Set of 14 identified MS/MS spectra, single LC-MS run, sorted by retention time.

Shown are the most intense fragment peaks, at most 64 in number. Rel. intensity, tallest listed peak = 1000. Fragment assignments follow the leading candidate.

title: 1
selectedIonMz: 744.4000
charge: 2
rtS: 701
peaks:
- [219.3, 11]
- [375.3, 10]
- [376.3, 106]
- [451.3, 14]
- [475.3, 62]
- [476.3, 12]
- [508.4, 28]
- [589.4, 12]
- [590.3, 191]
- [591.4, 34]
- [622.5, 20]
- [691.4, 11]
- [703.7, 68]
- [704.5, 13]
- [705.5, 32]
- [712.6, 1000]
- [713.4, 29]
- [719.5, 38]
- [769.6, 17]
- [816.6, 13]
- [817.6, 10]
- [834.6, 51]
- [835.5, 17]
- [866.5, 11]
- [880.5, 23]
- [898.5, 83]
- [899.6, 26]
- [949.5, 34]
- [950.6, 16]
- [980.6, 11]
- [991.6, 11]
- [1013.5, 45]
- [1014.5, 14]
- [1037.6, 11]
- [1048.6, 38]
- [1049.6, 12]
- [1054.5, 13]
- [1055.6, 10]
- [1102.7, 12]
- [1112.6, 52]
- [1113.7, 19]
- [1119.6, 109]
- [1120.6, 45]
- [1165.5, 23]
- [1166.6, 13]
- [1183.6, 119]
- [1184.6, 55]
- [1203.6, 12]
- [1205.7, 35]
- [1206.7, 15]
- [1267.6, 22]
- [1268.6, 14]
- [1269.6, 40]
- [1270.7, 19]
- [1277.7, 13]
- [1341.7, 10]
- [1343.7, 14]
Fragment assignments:
mz,ion
376.3,b1
451.3,y1
475.3,b2
476.3,b2 iso1
508.4,y2
590.3,b3
591.4,b3 iso1
719.5,b4
880.5,y5-H2O
898.5,y5
899.6,y5 iso1
1013.5,y6
1014.5,y6 iso1
1112.6,y7
1113.7,y7 iso1
ID: (itraq8)-AVDEM(ox)NGK(itraq8), probability 0.99
Precursor error: -3.8 ppm

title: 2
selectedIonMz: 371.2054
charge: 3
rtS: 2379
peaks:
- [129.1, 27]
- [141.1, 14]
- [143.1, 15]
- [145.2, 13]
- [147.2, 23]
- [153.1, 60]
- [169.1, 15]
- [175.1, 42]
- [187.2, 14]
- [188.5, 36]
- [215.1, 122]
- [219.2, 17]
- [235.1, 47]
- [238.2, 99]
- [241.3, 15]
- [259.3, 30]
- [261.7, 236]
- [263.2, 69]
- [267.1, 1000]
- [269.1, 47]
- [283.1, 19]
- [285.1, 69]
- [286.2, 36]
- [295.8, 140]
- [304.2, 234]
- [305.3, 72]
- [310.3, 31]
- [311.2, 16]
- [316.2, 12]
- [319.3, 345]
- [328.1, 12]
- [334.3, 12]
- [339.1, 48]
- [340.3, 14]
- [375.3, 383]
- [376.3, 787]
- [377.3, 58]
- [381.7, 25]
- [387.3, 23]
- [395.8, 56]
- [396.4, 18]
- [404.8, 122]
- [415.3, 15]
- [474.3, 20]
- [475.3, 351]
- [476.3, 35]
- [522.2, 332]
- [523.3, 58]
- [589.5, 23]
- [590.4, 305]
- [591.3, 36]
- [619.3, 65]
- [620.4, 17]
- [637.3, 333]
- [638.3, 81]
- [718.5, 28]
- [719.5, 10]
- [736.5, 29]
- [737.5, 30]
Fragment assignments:
mz,ion
175.1,y1
238.2,b2²⁺
261.7,y4²⁺
295.8,b3²⁺
304.2,y2
319.3,y5²⁺
375.3,y3
376.3,b1
377.3,b1 iso1
395.8,b5-H2O²⁺
404.8,b5²⁺
475.3,b2
476.3,b2 iso1
522.2,y4
523.3,y4 iso1
590.4,b3
591.3,b3 iso1
619.3,y5-H2O
620.4,y5-H2O iso1
637.3,y5
638.3,y5 iso1
736.5,y6
737.5,b4
ID: (itraq8)-AVDFAER, probability 0.99
Precursor error: -2.9 ppm

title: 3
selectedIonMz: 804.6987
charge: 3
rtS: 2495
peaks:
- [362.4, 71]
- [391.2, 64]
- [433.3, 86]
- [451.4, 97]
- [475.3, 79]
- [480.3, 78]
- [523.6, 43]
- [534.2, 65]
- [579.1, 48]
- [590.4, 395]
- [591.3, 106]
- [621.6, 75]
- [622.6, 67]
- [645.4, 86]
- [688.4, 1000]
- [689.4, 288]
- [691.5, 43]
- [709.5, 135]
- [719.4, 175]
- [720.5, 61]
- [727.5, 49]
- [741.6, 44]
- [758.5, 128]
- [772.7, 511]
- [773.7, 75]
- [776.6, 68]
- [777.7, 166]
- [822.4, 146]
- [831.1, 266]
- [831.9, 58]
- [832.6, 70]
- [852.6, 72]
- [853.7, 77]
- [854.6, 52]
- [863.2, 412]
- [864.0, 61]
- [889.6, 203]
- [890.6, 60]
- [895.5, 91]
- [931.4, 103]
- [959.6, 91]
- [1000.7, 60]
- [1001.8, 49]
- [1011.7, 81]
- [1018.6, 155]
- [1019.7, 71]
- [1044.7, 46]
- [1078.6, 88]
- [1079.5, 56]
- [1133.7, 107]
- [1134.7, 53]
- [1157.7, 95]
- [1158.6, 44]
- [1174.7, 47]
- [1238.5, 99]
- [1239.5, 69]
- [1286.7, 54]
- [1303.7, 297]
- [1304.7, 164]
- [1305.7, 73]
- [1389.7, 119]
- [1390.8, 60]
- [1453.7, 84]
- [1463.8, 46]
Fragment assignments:
mz,ion
391.2,y3
433.3,b1
480.3,b5²⁺
591.3,y5
688.4,y6
689.4,y6 iso1
709.5,b3
727.5,y12²⁺
741.6,b9²⁺
822.4,b4
852.6,y14²⁺
863.2,b11²⁺
931.4,y8
959.6,b5
1011.7,b14²⁺
1018.6,a6
1078.6,y9
1079.5,y9 iso1
1174.7,b7
1238.5,y10
1239.5,y10 iso1
1453.7,y12
ID: (itraq8)-QM(ox)ELHSQC(cam)FQDPAESER, probability 0.99
Precursor error: -1.9 ppm

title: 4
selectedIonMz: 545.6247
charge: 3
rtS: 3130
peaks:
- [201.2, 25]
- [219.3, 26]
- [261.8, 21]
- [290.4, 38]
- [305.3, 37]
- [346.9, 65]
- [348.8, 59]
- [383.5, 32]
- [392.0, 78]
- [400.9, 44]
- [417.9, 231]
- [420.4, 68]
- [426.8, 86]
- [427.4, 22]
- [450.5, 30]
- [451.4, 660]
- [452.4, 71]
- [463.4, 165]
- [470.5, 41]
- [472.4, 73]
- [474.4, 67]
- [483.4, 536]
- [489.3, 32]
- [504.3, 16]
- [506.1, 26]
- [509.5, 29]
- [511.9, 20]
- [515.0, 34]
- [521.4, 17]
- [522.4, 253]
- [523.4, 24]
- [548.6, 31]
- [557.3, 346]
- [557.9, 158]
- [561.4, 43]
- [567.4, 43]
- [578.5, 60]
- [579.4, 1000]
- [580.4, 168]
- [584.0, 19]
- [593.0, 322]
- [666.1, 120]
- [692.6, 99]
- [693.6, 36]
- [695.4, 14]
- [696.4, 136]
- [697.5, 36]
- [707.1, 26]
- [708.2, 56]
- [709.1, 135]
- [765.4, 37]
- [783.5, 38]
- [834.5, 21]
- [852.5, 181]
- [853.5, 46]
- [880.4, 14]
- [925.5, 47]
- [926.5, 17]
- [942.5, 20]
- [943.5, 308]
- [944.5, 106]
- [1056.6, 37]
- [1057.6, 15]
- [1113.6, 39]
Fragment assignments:
mz,ion
261.8,y2²⁺
290.4,y3²⁺
346.9,y4²⁺
417.9,y5-H2O²⁺
420.4,b1
426.8,y5²⁺
451.4,y1
452.4,y1 iso1
463.4,b5-H2O²⁺
470.5,y6²⁺
472.4,b5²⁺
522.4,y2
523.4,y2 iso1
557.3,b7²⁺
561.4,y3-H2O
567.4,b2
579.4,y3
580.4,y3 iso1
593.0,b8²⁺
692.6,y4
693.6,y4 iso1
696.4,b3
697.5,b3 iso1
765.4,b4-H2O
783.5,b4
852.5,y5
853.5,y5 iso1
925.5,b5-H2O
926.5,b5-H2O iso1
943.5,b5
944.5,b5 iso1
1056.6,b6
1057.6,b6 iso1
1113.6,b7
ID: (itraq8)-DFESC(cam)LGAK(itraq8), probability 0.99
Precursor error: -4.4 ppm; Protein: Cytoplasmic aconitate hydratase (Aco1, Q63270)

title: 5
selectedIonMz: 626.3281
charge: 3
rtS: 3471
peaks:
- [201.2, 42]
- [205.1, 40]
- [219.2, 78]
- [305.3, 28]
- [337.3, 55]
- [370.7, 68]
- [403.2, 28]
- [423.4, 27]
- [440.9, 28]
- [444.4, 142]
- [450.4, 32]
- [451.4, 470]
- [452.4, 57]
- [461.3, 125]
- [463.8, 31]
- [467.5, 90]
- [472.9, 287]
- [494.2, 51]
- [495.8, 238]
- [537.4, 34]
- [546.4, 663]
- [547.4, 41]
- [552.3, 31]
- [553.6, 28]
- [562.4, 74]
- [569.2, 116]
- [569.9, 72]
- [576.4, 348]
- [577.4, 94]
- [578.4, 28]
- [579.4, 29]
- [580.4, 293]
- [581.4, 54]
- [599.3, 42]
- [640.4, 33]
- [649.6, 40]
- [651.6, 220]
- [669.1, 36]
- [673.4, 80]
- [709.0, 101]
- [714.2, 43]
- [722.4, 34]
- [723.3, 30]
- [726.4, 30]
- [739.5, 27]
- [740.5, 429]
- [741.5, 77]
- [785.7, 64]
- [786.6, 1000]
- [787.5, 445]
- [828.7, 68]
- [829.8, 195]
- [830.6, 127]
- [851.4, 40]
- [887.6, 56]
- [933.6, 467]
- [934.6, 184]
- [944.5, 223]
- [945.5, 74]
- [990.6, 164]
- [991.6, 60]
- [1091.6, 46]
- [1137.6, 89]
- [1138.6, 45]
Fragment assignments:
mz,ion
370.7,y3²⁺
444.4,y4²⁺ or b2-NH3
451.4,y1
452.4,y1 iso1
461.3,b2
467.5,b6²⁺
472.9,y5²⁺
495.8,b7²⁺
546.4,y6²⁺
562.4,y2-H2O
569.2,b8²⁺
576.4,b3
577.4,b3 iso1
580.4,y2
581.4,y2 iso1
640.4,b9-H2O²⁺
651.6,y8²⁺
673.4,b4
709.0,y9²⁺
722.4,y3-H2O
740.5,y3
741.5,y3 iso1
786.6,b5
787.5,b5 iso1
887.6,y4
933.6,b6
934.6,b6 iso1
944.5,y5
945.5,y5 iso1
990.6,b7
991.6,b7 iso1
1091.6,y6
1137.6,b8
1138.6,b8 iso1
ID: (itraq8)-GVDPLFGM(ox)C(cam)EK(itraq8), probability 0.99
Precursor error: -3.2 ppm

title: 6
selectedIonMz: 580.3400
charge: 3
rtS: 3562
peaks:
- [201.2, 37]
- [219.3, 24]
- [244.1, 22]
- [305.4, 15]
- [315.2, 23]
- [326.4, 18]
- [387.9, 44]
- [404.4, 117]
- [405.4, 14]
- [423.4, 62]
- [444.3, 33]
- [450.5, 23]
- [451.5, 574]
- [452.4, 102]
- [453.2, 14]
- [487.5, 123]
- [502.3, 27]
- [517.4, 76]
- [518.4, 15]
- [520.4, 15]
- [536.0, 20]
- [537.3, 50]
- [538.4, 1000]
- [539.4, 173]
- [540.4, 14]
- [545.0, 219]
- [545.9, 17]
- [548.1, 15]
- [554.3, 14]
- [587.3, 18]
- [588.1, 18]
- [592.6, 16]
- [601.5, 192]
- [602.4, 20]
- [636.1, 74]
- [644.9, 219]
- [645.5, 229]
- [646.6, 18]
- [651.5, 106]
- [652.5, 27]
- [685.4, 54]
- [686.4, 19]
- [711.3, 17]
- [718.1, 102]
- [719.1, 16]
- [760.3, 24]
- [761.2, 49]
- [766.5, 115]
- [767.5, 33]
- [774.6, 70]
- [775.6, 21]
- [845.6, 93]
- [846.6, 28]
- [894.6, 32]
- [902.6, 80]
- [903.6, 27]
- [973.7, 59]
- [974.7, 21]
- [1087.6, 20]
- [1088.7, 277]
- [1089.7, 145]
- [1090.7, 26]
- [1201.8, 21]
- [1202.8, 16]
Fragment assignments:
mz,ion
404.4,b1
405.4,b1 iso1
423.4,b5²⁺
451.5,y1
452.4,y1 iso1
487.5,b7²⁺
517.4,b2
518.4,b2 iso1
536.0,b8-H2O²⁺
538.4,y2
539.4,y2 iso1
545.0,b8²⁺
601.5,b9²⁺
636.1,b10-H2O²⁺
644.9,b10²⁺
645.5,b3
646.6,b3 iso1
651.5,y3
652.5,y3 iso1
766.5,y4
767.5,y4 iso1
774.6,b4
775.6,b4 iso1
845.6,b5
846.6,b5 iso1
894.6,y6
902.6,b6
903.6,b6 iso1
973.7,b7
974.7,b7 iso1
1088.7,b8
1089.7,b8 iso1
1201.8,b9
1202.8,b9 iso1
ID: (itraq8)-VLQEAGADISK(itraq8), probability 0.99
Precursor error: -6.0 ppm; Protein: N-acetyltaurine hydrolase (Pter, Q63530)

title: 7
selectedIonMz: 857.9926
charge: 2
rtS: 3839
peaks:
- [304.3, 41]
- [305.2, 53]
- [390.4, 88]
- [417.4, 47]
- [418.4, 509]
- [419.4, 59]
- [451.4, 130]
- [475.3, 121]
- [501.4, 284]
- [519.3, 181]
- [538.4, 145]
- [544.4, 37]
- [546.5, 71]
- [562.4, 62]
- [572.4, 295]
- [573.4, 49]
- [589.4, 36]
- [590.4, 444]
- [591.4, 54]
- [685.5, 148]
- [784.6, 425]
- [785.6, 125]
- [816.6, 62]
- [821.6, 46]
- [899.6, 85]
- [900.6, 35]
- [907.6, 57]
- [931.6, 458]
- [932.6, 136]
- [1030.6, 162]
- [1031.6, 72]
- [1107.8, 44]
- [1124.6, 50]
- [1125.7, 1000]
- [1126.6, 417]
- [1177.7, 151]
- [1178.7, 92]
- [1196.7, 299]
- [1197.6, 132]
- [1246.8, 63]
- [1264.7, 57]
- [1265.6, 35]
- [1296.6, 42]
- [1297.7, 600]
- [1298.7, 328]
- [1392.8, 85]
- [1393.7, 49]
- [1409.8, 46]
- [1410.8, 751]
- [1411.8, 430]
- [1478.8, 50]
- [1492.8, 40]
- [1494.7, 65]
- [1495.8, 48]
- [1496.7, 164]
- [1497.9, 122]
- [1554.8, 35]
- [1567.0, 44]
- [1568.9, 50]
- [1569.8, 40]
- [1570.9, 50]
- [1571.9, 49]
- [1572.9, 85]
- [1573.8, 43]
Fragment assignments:
mz,ion
390.4,a1
418.4,b1
419.4,b1 iso1
451.4,y1
501.4,b2-H2O
519.3,b2
538.4,y2
562.4,a3
572.4,b3-H2O
590.4,b3
591.4,b3 iso1
685.5,y3
784.6,y4
785.6,y4 iso1
816.6,b5
899.6,y5
900.6,y5 iso1
931.6,b6
932.6,b6 iso1
1030.6,b7
1031.6,b7 iso1
1107.8,y7-H2O
1125.7,y7
1126.6,y7 iso1
1177.7,b8
1196.7,y8
1197.6,y8 iso1
1246.8,b9-H2O
1264.7,b9
1265.6,b9 iso1
1297.7,y9
1298.7,y9 iso1
ID: (itraq8)-LTAPEDVFSK(itraq8), probability 0.99
Precursor error: -3.3 ppm; Protein: Nucleoporin 205 (Nup205, A0A8I5ZJ67)

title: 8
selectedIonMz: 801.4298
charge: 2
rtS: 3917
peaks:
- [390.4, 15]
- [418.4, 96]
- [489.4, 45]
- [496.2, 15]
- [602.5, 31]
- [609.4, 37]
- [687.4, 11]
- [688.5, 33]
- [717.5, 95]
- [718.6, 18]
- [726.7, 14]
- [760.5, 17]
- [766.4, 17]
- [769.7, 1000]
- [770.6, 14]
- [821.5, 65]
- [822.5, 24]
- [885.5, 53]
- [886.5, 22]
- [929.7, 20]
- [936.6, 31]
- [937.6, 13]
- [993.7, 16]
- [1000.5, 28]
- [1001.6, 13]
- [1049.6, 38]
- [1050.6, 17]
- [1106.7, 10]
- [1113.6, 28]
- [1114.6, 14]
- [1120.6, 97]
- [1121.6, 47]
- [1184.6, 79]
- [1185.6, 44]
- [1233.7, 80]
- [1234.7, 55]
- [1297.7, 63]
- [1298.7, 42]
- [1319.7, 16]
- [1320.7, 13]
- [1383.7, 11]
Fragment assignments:
mz,ion
390.4,a1
418.4,b1
489.4,b2
602.5,b3
609.4,y5
717.5,b4
718.6,b4 iso1
885.5,y7
886.5,y7 iso1
1000.5,y8
1001.6,y8 iso1
1106.7,b7
1113.6,y9
1114.6,y9 iso1
1184.6,y10
1185.6,y10 iso1
ID: (itraq8)-LALDM(ox)EISAYR, probability 0.99
Precursor error: +0.8 ppm

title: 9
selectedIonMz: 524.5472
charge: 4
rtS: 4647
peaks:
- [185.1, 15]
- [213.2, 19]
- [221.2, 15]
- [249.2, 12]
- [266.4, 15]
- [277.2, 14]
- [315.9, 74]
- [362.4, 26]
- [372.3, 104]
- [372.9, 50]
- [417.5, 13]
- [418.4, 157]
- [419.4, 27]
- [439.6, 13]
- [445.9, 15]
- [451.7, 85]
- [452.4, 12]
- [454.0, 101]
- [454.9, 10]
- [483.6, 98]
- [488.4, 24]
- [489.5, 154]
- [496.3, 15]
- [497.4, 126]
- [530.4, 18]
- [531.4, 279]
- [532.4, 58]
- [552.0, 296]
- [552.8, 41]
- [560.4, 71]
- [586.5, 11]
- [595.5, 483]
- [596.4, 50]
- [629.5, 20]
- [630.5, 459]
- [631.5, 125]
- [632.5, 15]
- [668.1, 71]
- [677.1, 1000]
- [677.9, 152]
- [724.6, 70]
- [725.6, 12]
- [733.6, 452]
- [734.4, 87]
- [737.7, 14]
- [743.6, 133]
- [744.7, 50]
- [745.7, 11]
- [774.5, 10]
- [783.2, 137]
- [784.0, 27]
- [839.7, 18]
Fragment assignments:
mz,ion
372.3,b4²⁺
418.4,b1
419.4,b1 iso1
451.7,y11³⁺
454.0,b5²⁺
489.5,y12³⁺
497.4,b6²⁺
531.4,b2
532.4,b2 iso1
552.0,y9²⁺
595.5,y10²⁺
630.5,b3
631.5,b3 iso1
677.1,y11²⁺
724.6,y12-H2O²⁺
733.6,y12²⁺
743.6,b4
744.7,b4 iso1
783.2,y13²⁺
ID: (itraq8)-LLVLYSGEDDELLRR, probability 0.90
Precursor error: -1.5 ppm; Protein: Protein unc-45 homolog A (Unc45a, Q32PZ3)

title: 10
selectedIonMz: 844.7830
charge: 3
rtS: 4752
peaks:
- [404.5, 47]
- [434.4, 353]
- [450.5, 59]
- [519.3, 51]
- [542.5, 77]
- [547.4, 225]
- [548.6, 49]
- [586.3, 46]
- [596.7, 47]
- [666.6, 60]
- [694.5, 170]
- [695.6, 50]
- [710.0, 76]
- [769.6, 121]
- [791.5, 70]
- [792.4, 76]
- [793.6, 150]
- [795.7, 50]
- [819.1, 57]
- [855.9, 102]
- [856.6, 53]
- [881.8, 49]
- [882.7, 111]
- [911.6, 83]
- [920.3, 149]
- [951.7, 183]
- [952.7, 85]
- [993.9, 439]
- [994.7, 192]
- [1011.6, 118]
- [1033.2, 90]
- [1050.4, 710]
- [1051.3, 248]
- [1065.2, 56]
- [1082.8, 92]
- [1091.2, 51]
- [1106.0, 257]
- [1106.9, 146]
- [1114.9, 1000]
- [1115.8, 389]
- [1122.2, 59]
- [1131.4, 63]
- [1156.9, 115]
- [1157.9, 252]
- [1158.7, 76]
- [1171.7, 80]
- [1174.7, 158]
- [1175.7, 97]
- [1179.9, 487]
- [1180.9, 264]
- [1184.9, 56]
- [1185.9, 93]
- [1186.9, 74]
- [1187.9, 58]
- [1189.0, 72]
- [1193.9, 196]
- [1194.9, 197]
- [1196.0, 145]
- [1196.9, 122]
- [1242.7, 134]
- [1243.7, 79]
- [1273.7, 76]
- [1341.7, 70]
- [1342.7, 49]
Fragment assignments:
mz,ion
434.4,b1
450.5,y7²⁺
542.5,y4-NH3
547.4,b2
548.6,b2 iso1
596.7,y9²⁺
666.6,a3
694.5,b3
695.6,b3 iso1
710.0,y12²⁺
769.6,y6-NH3
791.5,y13²⁺
855.9,y14²⁺
882.7,y7-NH3
920.3,y15²⁺
951.7,b5
952.7,b5 iso1
993.9,y16²⁺
1011.6,y8-NH3
1050.4,y17²⁺
1122.2,b16²⁺
1171.7,b7
1174.7,y9-NH3
1175.7,y9-NH3 iso1
1179.9,b17²⁺
1242.7,b8
1243.7,b8 iso1
1341.7,b9
1342.7,b9 iso1
ID: (itraq8)-ELFEQYGAVYEINILRDR, probability 0.99
Precursor error: -2.2 ppm

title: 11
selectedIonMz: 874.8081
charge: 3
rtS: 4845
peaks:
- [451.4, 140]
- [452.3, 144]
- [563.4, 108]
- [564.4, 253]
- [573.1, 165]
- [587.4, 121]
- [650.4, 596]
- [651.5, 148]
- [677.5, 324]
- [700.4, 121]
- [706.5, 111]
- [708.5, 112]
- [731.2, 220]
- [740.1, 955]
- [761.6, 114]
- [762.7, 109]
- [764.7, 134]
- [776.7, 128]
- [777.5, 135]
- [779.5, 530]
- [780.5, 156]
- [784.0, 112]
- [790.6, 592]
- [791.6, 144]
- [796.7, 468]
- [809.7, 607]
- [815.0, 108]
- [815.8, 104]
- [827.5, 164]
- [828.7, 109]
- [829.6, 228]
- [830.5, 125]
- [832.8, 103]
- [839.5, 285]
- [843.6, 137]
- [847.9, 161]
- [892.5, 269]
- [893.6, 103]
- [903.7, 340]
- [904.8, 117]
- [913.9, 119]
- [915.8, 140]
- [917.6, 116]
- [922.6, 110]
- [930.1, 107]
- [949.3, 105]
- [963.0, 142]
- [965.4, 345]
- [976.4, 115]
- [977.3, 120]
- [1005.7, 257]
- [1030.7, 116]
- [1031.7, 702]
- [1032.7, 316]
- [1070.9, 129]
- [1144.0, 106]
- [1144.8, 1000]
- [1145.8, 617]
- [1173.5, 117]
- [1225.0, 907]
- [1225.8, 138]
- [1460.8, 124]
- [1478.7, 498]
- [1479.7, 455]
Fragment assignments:
mz,ion
563.4,y4
564.4,b3
650.4,y5
651.5,y5 iso1
677.5,b4
740.1,y12²⁺
779.5,y6
780.5,y6 iso1
790.6,b5
791.6,b5 iso1
796.7,y13²⁺
809.7,b12²⁺
892.5,y7
893.6,y7 iso1
903.7,b6
904.8,b6 iso1
922.6,b14²⁺
1005.7,y8
1031.7,b7
1032.7,b7 iso1
1144.8,b8
1145.8,b8 iso1
1225.0,b19²⁺
1460.8,y12-H2O
1478.7,y12
1479.7,y12 iso1
ID: (itraq8)-TSALLLQLPDNM(ox)LLESM(ox)QIR, probability 0.99
Precursor error: -1.9 ppm; Protein: Unconventional myosin-XIX (Myo19, D3Z8I9)

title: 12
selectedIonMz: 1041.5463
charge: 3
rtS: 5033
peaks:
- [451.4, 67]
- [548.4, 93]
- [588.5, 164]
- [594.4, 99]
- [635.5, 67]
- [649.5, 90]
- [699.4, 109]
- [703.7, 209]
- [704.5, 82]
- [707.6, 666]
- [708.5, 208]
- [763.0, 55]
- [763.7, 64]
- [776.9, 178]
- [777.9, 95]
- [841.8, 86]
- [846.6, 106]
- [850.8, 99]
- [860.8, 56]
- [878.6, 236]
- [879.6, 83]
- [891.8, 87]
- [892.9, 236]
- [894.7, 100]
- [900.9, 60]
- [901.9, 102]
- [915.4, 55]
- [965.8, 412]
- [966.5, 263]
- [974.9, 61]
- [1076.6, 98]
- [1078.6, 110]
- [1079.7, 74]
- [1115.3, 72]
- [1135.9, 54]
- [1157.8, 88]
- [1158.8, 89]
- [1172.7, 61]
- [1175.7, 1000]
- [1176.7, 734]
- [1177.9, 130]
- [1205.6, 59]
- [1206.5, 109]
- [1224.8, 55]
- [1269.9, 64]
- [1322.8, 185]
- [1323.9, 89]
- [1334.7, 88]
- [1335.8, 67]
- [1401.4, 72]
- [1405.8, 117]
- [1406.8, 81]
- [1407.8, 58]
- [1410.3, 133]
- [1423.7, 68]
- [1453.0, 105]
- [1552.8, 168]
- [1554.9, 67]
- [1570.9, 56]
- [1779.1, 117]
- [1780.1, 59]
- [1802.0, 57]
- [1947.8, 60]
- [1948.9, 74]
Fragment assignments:
mz,ion
451.4,y1
588.5,y8²⁺
594.4,b3
649.5,y3
703.7,b12²⁺
707.6,b4
708.5,b4 iso1
763.7,y4
776.9,b13²⁺
841.8,b14-H2O²⁺
850.8,b14²⁺ or y12-H2O²⁺
878.6,y5
879.6,y5 iso1
900.9,b15²⁺
965.8,b16-H2O²⁺
1078.6,y7
1079.7,y7 iso1
1158.8,y8-NH3
1175.7,y8
1176.7,y8 iso1
1322.8,y9
1323.9,y9 iso1
1334.7,b11
1335.8,b11 iso1
1405.8,b12
1423.7,y10
1552.8,b13
1570.9,y11
ID: (itraq8)-AM(ox)ALPSSGEGLAFFTFPSIDNPTK(itraq8), probability 0.99
Precursor error: -2.7 ppm; Protein: Heme oxygenase 1 (Hmox1, P06762)

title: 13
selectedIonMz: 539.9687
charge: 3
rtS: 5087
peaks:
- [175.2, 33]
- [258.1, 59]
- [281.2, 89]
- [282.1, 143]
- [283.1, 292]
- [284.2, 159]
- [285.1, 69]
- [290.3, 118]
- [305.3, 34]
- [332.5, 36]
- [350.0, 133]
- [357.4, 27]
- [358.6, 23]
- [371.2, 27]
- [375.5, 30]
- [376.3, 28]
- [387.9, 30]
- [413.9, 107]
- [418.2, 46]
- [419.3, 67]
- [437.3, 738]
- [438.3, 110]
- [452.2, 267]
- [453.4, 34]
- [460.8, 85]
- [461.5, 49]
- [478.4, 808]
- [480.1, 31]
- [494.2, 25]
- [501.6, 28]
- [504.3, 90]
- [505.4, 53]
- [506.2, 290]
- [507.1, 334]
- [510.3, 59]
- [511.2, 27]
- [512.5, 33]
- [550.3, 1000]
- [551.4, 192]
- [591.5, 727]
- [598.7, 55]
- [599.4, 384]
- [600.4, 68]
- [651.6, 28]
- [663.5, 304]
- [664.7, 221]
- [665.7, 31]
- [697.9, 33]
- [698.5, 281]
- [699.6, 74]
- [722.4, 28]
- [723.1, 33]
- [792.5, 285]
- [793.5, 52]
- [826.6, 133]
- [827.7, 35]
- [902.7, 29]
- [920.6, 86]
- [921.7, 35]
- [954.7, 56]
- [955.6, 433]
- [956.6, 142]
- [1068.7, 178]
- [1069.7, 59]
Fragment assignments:
mz,ion
175.2,y1
290.3,y2
350.0,b3²⁺
413.9,b4²⁺
419.3,y3-H2O
437.3,y3
438.3,y3 iso1
460.8,y7²⁺
478.4,b5²⁺
510.3,y8²⁺
550.3,y4
551.4,y4 iso1
591.5,b7²⁺
599.4,b2
600.4,b2 iso1
663.5,y5
698.5,b3
699.6,b3 iso1
722.4,b9²⁺
792.5,y6
793.5,y6 iso1
826.6,b4
827.7,b4 iso1
920.6,y7
921.7,y7 iso1
955.6,b5
956.6,b5 iso1
1068.7,b6
1069.7,b6 iso1
ID: (itraq8)-FFVQEIIFDR, probability 0.99
Precursor error: -1.6 ppm; Protein: Condensin-2 complex subunit D3 (Ncapd3, A0A140UHX3)

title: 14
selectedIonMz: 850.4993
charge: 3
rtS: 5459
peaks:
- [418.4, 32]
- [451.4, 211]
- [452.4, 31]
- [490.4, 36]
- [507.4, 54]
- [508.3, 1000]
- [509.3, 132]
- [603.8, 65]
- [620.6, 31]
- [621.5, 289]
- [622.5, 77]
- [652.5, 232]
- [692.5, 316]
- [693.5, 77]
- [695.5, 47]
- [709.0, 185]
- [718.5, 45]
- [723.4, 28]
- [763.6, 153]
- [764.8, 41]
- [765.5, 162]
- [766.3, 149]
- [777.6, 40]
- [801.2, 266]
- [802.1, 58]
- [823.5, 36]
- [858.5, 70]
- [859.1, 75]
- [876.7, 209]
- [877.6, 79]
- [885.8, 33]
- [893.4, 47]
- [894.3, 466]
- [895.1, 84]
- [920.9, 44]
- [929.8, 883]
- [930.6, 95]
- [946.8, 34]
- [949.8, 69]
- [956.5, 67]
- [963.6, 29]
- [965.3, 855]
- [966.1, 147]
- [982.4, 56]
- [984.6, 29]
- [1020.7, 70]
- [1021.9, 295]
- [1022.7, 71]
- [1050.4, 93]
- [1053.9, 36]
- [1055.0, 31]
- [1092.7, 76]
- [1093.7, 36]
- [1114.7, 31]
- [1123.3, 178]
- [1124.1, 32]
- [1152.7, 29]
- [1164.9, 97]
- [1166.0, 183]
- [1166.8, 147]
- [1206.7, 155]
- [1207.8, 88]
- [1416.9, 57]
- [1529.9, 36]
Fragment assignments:
mz,ion
418.4,b1
451.4,y1
452.4,y1 iso1
490.4,y2-H2O
508.3,y2
509.3,y2 iso1
621.5,y3
622.5,y3 iso1
652.5,b9²⁺
692.5,y4
693.5,y4 iso1
709.0,b10²⁺
763.6,y5
764.8,y5 iso1
765.5,b11²⁺
777.6,b4
801.2,b12²⁺
876.7,b5
877.6,b5 iso1
894.3,b14²⁺
929.8,b15²⁺
963.6,b6
965.3,b16²⁺
1020.7,y8
1021.9,b17²⁺
1050.4,b18²⁺
1092.7,b7
1093.7,b7 iso1
1206.7,b8
1207.8,b8 iso1
1416.9,b10
1529.9,b11
ID: (itraq8)-IVM(ox)LVSENPLLADAAALGK(itraq8), probability 0.99
Precursor error: +0.0 ppm; Protein: Ankyrin repeat and MYND domain containing 2 (Ankmy2, A0ABK0LW01)

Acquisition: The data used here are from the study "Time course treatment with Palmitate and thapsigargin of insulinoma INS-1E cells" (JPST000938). Source organism: Rattus rattus. Experimental condition: material: INS-1E insulinoma cells; strain: INS-1E. Digestion of the proteins employed trypsin. Spectra were recorded on LTQ Orbitrap Velos using CID fragmentation. Fragment masses are of low resolution, good to about 0.5 m/z.